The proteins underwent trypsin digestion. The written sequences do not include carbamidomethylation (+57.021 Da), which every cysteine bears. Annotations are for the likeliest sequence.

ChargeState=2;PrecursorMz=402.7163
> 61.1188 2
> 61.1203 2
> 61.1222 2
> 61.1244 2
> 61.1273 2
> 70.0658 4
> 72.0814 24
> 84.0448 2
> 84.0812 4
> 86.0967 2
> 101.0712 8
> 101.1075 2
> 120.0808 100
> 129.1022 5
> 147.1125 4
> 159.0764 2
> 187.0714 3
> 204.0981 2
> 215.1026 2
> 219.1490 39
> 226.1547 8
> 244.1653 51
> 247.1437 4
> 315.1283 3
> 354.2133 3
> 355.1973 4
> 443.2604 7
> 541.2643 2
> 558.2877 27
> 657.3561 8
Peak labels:
147.1125  y1 +K
244.1653  y2 +P
443.2604  y4 +AQ
558.2877  y5 +D
657.3561  y6 +V
247.1437  b2 +FV
129.1022  y1-H2O
226.1547  y2-H2O
354.2133  y3-H2O
355.1973  y3-NH3
541.2643  y5-NH3
219.1490  a2
159.0764  int(DA-CO)
187.0714  int(DA)
215.1026  int(VD)
315.1283  int(DAQ)
70.0658  P immonium
72.0814  V immonium
84.0448  Q-NH3 immonium
84.0812  K-NH3 immonium
101.0712  Q immonium
101.1075  K immonium
120.0808  F immonium
Best hit: FVDAQPK, very high, 99%
PTMs: none
Theoretical neutral mass: 803.4178 Da
Error: +0.4 ppm
Measured neutral mass: 803.418 Da
Specificity: one end was not made by the enzyme
Stretches of unproven order: A4-Q5